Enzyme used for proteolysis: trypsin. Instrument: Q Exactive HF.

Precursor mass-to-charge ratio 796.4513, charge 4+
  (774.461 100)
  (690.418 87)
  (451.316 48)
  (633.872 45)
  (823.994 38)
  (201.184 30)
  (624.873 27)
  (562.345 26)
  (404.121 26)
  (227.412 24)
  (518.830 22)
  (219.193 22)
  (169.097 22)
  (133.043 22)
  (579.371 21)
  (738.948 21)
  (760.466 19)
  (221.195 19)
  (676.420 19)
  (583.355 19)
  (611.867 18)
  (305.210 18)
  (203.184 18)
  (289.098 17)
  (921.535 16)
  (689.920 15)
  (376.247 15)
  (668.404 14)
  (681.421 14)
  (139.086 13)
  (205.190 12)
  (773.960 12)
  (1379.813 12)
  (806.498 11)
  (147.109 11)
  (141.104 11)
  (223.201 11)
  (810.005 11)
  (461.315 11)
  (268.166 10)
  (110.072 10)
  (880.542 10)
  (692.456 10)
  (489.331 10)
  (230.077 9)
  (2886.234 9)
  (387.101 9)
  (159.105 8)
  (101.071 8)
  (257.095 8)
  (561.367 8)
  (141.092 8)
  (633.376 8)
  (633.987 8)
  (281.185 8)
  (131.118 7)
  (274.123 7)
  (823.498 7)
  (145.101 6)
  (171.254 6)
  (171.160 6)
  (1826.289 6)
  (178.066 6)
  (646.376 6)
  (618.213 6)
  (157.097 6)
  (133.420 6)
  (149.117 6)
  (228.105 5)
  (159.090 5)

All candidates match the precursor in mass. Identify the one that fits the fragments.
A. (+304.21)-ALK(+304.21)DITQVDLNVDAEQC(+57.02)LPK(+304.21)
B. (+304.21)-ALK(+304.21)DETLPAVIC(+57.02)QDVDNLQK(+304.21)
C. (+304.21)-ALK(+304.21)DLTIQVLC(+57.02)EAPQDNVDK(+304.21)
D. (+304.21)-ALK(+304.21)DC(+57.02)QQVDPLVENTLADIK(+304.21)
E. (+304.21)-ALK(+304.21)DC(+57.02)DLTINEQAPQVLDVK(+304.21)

The answer is B.

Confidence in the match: very strong, 99%
Peaks accounted for:
m/z 101.071: immonium Q
m/z 133.043: immonium C(cam)
m/z 169.097: internal PA
m/z 230.077: internal DN
m/z 268.166: internal PAV
m/z 305.210: whole tag
m/z 376.247: b1
m/z 404.121: internal C(+57.02)QD
m/z 451.316: y1
m/z 461.315: b3^2
m/z 489.331: b2
m/z 518.830: b4^2
m/z 562.345: y2-NH3
m/z 579.371: y2
m/z 583.355: b5^2
m/z 624.873: b6-H2O^2
m/z 633.872: b6^2
m/z 690.418: b7^2
m/z 692.456: y3
m/z 738.948: b8^2
m/z 774.461: b9^2
m/z 806.498: y4
m/z 823.994: b10^2
m/z 880.542: b11^2
m/z 921.535: y5
m/z 1379.813: b7